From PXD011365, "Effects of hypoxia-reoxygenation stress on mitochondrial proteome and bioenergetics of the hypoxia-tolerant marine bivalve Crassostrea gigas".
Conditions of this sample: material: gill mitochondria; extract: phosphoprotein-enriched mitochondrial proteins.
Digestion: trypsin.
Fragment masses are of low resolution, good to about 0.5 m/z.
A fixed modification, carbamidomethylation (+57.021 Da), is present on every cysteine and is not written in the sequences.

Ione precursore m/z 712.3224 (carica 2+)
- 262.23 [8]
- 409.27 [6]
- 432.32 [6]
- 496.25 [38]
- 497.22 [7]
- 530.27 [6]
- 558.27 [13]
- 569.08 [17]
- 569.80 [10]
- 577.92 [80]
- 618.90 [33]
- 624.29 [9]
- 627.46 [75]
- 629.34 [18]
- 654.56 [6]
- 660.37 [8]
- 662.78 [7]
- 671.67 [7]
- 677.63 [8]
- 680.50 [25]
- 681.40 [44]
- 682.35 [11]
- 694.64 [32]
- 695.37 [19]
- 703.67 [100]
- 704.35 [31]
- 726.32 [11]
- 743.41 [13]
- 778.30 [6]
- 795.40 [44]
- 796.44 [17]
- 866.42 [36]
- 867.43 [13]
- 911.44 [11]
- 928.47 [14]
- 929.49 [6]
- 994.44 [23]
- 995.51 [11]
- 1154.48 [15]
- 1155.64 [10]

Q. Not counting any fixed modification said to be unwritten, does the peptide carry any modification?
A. Yes, namely oxidation on M11.

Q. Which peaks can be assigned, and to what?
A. y2 (262.23) | y3 (409.27) | y4 (496.25) | y4 13C (497.22) | a5 (530.27) | b5 (558.27) | y10^2 (577.92) | y5 (624.29) | y11^2 (627.46) | b6 (629.34) | y12^2 (662.78) | y6 (681.40) | y6 13C (682.35) | precursor-H2O^2 (703.67) | b7-NH3 (726.32) | b7 (743.41) | y7-NH3 (778.30) | y7 (795.40) | y7 13C (796.44) | y8 (866.42) | y8 13C (867.43) | b9-NH3 (911.44) | b9 (928.47) | b9 13C (929.49) | y9 (994.44) | y9 13C (995.51) | y10 (1154.48) | y10 13C (1155.64)

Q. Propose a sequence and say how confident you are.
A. VAVCQANGQSM[Oxidation]SR
Probability: 0.99